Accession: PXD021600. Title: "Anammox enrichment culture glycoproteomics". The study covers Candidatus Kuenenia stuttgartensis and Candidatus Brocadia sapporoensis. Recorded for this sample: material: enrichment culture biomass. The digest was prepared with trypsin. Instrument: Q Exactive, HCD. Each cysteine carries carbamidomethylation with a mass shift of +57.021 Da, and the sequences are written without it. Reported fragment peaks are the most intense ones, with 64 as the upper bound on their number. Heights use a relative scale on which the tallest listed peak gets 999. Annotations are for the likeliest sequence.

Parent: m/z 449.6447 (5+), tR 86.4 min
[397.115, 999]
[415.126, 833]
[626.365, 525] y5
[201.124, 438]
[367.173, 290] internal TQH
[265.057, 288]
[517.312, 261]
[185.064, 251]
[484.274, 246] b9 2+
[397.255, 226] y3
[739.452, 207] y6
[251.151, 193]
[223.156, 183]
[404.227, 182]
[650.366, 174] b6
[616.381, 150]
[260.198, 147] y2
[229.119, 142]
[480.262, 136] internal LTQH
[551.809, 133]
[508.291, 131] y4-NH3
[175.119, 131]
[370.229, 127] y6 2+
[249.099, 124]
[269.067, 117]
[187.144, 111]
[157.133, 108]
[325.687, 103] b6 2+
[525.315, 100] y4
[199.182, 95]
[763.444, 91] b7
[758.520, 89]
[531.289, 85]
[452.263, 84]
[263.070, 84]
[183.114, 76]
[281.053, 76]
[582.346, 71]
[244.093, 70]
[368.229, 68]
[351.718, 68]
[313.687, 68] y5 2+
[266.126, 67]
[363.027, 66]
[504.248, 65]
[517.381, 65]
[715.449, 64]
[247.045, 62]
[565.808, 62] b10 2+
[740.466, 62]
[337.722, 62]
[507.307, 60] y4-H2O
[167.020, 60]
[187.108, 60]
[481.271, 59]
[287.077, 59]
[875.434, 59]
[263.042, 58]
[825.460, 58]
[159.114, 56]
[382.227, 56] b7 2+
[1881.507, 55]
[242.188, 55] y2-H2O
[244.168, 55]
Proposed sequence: AAIKEHLFGYM[Oxidation]DLLTQHIK
Posterior probability: 0.99
Runners-up: none in contention
Mods: oxidation on M11
Formula: C103H162N26O28S
Theoretical neutral mass: 2243.1773 Da
Precursor mass error: +4.4 ppm
Share of listed intensity explained: 30%
Protein match: Hemerythrin HHE cation binding domain protein (KsCSTR_40340, Q1Q7N9)
Organism: Kuenenia stuttgartiensis
Order taken from the database: A1-H6, F8-G9, M11-L13, I18-K19